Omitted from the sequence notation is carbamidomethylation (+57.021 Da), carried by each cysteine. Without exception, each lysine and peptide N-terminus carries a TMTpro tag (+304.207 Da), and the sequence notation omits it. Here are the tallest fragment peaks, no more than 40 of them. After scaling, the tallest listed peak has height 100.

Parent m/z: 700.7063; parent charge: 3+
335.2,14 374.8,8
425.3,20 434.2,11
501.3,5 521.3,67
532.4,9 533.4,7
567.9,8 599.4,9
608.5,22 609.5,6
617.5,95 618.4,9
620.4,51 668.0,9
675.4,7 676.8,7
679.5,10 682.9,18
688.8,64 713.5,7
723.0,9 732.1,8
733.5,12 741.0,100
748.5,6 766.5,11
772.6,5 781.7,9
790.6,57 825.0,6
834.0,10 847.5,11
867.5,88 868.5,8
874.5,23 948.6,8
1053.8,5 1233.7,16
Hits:
1. LNFSTPTSTNIVSVCR [99%]
Molecular formula: C84[13C]7H151N23[15N]2O29S
Monoisotopic mass: 2099.1006 Da
Precursor error: -1.7 ppm
Bond coverage: 11 of 15
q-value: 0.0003
Protein: Phosphoribosylformylglycinamidine synthase (PFAS, O15067)
Taxon: Homo sapiens
Neutral mass: 2099.097 Da
Order not shown by the fragments: L1-N2, P6-S8, C15-R16
Peak identities:
335.2 y2
434.2 y3
521.3 y4
620.4 y5
733.5 y6
847.5 y7
948.6 y8
1233.7 y11
617.5 y11++
668.0 y12++
532.4 b2
679.5 b3
766.5 b4
867.5 b5
741.0 b11++
790.6 b12++
834.0 b13++
608.5 y11-H2O++
748.5 b4-H2O
567.9 b8-H2O++
675.4 b10-H2O++
732.1 b11-H2O++
781.7 b12-H2O++
825.0 b13-H2O++
874.5 b14-H2O++
868.5 b5 isotope

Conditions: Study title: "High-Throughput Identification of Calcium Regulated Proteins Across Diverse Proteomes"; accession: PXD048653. The sample was sourced from Homo sapiens. The sample: strain: HEK293T; material: cell lysate, soluble fraction after heating; treatment: thermal gradient 42-62 °C (PISA); fraction: 2. The digestion used trypsin. Fragment spectra were generated by CID and measured on Orbitrap Eclipse. MS2 resolution: low (0.5 m/z tolerance).